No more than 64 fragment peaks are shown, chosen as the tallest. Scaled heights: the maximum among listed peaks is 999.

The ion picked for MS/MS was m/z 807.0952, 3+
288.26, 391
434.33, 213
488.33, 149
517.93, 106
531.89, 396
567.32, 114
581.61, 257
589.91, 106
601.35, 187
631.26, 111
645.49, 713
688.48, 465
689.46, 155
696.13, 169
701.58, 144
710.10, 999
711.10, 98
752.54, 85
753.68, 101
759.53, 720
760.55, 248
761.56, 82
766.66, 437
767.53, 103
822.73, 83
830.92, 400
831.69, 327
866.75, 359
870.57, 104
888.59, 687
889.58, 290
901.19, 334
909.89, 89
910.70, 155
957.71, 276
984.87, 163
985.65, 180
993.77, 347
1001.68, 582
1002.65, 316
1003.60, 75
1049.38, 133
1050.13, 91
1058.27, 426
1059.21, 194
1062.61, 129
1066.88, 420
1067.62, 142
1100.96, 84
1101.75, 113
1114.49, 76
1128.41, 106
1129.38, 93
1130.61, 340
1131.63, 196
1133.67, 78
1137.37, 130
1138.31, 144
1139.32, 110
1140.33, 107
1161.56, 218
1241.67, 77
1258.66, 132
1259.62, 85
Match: [iTRAQ8plex]-EQRESQVQELEASLAELR
Conf.: confident, 99%
PTMs: an iTRAQ 8-plex tag on the N-terminus
Molecular formula: C94[13C]7H171N30[15N]O37
Calculated mass: 2418.2657 Da
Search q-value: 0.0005
Neutral mass: 2418.264 Da
Interpreted peaks: 288.26 y2 | 488.33 y4 | 601.35 y5 | 688.48 y6 | 759.53 y7 | 888.59 y8 | 1001.68 y9 | 1130.61 y10 | 1258.66 y11 | 993.77 y17 2+ | 434.33 b1 | 1062.61 b6 | 531.89 b6 2+ | 1161.56 b7 | 581.61 b7 2+ | 645.49 b8 2+ | 710.10 b9 2+ | 766.66 b10 2+ | 830.92 b11 2+ | 866.75 b12 2+ | 909.89 b13 2+ | 1066.88 b16 2+ | 870.57 y8-H2O | 1241.67 y11-NH3 | 901.19 b13-H2O 2+ | 957.71 b14-H2O 2+ | 1133.67 a7 | 689.46 y6 13C | 760.55 y7 13C | 889.58 y8 13C | 1002.65 y9 13C | 1131.63 y10 13C | 1259.62 y11 13C

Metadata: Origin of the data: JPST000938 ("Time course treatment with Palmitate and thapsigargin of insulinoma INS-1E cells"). Species: Rattus rattus. Conditions of this sample: material: INS-1E insulinoma cells; strain: INS-1E. The protease used was trypsin. Fragmentation: CID; instrument: LTQ Orbitrap Velos. Low-resolution MS/MS; allow 0.5 m/z on fragment masses.